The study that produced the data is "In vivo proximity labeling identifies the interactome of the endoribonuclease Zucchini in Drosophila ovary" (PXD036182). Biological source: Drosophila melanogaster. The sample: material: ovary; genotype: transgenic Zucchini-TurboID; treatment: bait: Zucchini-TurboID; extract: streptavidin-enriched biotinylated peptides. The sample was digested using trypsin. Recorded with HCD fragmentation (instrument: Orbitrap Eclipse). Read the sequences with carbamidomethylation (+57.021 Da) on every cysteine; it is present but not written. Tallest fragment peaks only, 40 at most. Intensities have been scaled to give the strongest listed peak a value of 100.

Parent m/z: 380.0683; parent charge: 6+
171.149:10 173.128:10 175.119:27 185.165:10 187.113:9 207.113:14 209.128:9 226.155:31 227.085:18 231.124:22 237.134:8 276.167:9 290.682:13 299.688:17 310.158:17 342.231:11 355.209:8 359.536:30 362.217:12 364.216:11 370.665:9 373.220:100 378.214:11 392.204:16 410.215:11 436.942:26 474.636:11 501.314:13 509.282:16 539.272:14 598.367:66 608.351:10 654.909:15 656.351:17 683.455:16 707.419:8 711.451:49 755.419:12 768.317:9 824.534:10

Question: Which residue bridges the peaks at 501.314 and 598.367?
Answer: A difference of 97.053 is observed; it matches proline (P), residue mass 97.053.

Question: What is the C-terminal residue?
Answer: That is arginine (R).

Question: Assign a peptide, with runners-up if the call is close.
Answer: FSGKHVVVIAERKILPKPTR (prob. 99%)

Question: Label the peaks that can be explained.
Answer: 373.220 (y3), 598.367 (y5), 711.451 (y6), 226.155 (internal PK), 175.119 (y1), 436.942 (y11+++), 656.351 (b6), 299.688 (y5++), 654.909 (y11++), 539.272 (b5-H2O), 207.113 (a2), 501.314 (y4), 290.682 (y5-H2O++), 755.419 (b7), 474.636 (y12+++), 410.215 (internal SGKH), 378.214 (b7++), 824.534 (y7), 187.113 (y3++), 276.167 (y2), 355.209 (y3-H2O), 237.134 (internal HV)

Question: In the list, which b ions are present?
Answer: b6 and b7.

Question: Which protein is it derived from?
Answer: Small ribosomal subunit protein eS7 (RpS7, Q9VA91), residues 85 to 104; it is shared, with other genes numbering 1.